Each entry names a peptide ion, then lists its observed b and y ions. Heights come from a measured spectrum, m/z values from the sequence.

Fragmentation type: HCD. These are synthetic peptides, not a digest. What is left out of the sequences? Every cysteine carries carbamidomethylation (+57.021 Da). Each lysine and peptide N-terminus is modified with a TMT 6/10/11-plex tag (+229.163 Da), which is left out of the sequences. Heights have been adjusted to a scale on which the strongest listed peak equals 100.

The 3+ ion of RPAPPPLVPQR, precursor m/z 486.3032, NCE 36
175.119/41.0[y1] 193.639/8.0[b1++] 200.619/4.0[y3++] 242.166/3.0[b2++] 250.153/1.0[y4++]
277.684/30.0[b3++] 303.178/2.0[y2] 326.211/85.0[b4++] 355.221/6.0[y6++] 374.737/89.0[b5++]
386.271/8.0[b1] 400.230/44.0[y3] 403.748/19.0[y7++] 423.263/42.0[b6++] 452.274/12.0[y8++]
479.805/64.0[b7++] 483.324/2.0[b2] 499.299/19.0[y4] 529.340/39.0[b8++] 554.361/12.0[b3]
577.866/2.0[b9++] 612.383/21.0[y5] 641.895/6.0[b10++] 709.436/100.0[y6] 806.488/49.0[y7]
903.541/20.0[y8] 958.604/13.0[b7] 1057.672/7.0[b8] 1071.631/8.0[y10]

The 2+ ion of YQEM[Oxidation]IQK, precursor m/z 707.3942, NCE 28
376.276/85.0[y1] 393.234/100.0[b1] 504.334/66.0[y2] 521.292/52.0[b2] 617.418/32.0[y3]
650.335/71.0[b3] 764.454/30.0[y4] 797.370/14.0[b4] 893.496/22.0[y5] 910.454/17.0[b5]
1021.555/25.0[y6] 1038.513/11.0[b6]

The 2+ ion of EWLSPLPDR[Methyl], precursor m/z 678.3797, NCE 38
189.135/100.0[y1] 304.162/1.0[y2] 359.213/59.0[b1] 401.214/13.0[y3] 514.298/2.0[y4]
545.292/39.0[b2] 611.351/20.0[y5] 658.376/34.0[b3] 698.383/24.0[y6] 745.408/44.0[b4]
811.467/15.0[y7] 842.461/4.0[b5] 955.545/21.0[b6] 997.547/22.0[y8] 1167.625/12.0[b8]

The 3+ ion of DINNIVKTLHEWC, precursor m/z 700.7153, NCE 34
179.048/58.0[y1] 345.197/18.0[b1] 365.128/36.0[y2] 458.281/11.0[b2] 494.170/3.0[y3]
572.324/17.0[b3] 601.813/1.0[y7++] 628.392/64.0[b7++] 631.229/21.0[y4] 651.347/1.0[y8++]
678.916/90.0[b8++] 686.367/55.0[b4] 735.458/100.0[b9++] 744.313/2.0[y5] 799.451/16.0[b5]
803.988/30.0[b10++] 845.361/3.0[y6] 868.509/24.0[b11++] 898.520/7.0[b6] 961.549/1.0[b12++]
1202.619/5.0[y7] 1301.687/3.0[y8]

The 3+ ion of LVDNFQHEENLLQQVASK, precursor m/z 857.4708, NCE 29
343.254/39.5[b1] 376.276/76.3[y1] 442.323/21.1[b2] 463.308/52.6[y2] 534.345/86.9[y3]
542.293/42.1[b7++] 557.350/44.7[b3] 558.353/13.2[y8++] 606.814/52.6[b8++] 615.374/7.9[y9++]
633.413/55.3[y4] 671.335/42.1[b9++] 728.357/100.0[b10++] 761.472/39.5[y5] 784.899/57.9[b11++]
818.461/42.1[b5] 841.441/7.9[b12++]